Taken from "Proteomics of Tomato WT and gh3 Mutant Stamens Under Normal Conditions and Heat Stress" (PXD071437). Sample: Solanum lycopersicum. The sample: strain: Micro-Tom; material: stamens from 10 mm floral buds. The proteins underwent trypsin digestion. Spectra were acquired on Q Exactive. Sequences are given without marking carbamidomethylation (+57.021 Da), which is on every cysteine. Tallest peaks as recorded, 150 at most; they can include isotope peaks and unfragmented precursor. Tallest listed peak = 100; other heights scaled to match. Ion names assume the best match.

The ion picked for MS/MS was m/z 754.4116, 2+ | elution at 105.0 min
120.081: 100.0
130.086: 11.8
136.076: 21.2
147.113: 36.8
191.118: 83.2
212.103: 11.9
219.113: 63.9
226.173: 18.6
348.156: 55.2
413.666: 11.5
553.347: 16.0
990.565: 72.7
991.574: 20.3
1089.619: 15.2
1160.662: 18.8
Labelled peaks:
| m/z | ion |
|---|---|
| 147.113 | y1 |
| 990.565 | y8 |
| 1089.619 | y9 |
| 1160.662 | y10 |
| 219.113 | b2 |
| 348.156 | b3 |
| 130.086 | y1-NH3 |
| 191.118 | a2 |
| 120.081 | immonium F |
| 991.574 | y8 isotope |
Match: AFEAVDQFLQLVK (good, 90%)
PTMs: none
Elemental formula: C71H110N16O20
Calculated mass: 1506.8082 Da
Error: +0.3 ppm
Backbone bonds with an ion: 5 of 12
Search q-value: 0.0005
Organism: Solanum lycopersicum
Residues the ladder does not order: A1-F2, D6-V12